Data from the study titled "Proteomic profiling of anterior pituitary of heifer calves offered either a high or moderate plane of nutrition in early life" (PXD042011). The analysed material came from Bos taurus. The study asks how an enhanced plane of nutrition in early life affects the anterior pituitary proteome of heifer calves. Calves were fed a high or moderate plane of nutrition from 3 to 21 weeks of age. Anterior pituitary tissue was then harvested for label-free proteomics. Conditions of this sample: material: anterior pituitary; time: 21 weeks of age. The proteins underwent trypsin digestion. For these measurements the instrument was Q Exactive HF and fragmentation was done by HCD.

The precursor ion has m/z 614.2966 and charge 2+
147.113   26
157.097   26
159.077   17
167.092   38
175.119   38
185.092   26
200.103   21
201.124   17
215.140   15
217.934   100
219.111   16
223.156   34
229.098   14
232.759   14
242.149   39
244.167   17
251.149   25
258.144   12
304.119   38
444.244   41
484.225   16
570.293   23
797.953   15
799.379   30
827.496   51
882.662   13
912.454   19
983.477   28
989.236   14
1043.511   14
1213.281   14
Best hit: SPMLTSIYC(cam)R
Certainty: probable
Also possible: none close
PTMs: carbamidomethylation on C9
Error: -0.1 ppm
Explained intensity: 19%
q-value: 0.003
Order not fixed by the main ion series: S1-P2, T5-C9
Labelled peaks:
| m/z | ion |
|---|---|
| 157.097 | a2 |
| 175.119 | y1 |
| 185.092 | b2 |
| 799.379 | y6 |
| 912.454 | y7 |
| 1043.511 | y8 |